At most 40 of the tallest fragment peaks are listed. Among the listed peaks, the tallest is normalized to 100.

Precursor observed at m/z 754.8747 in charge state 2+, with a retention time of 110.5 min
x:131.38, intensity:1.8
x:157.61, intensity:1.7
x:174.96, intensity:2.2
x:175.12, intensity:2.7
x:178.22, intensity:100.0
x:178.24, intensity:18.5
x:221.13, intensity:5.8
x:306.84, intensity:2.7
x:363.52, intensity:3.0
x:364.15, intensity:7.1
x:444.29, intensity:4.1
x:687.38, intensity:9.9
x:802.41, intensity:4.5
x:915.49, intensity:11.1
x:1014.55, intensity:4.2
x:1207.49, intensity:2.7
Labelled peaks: y1 = 175.12; a2 = 221.13; b3 = 364.15; y4 = 444.29; y7 = 687.38; y8 = 802.41; y9 = 915.49; y10 = 1014.55
ID: TFDMVLDGADLVGR - 0.99
Chemical formula: C65H105N17O22S | Error: +0.5 ppm | Cleavages seen: 7 of 13 | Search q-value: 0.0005 | Residues the ladder does not order: T1-D3, G8-D10, L11-G13

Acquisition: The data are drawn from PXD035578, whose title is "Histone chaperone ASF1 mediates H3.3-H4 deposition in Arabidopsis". The sample comes from Arabidopsis thaliana. Sample conditions: strain: Col-0; method: IP-MS, 140 min gradient, Orbitrap. enzyme=trypsin. Tandem mass spectra were obtained by HCD.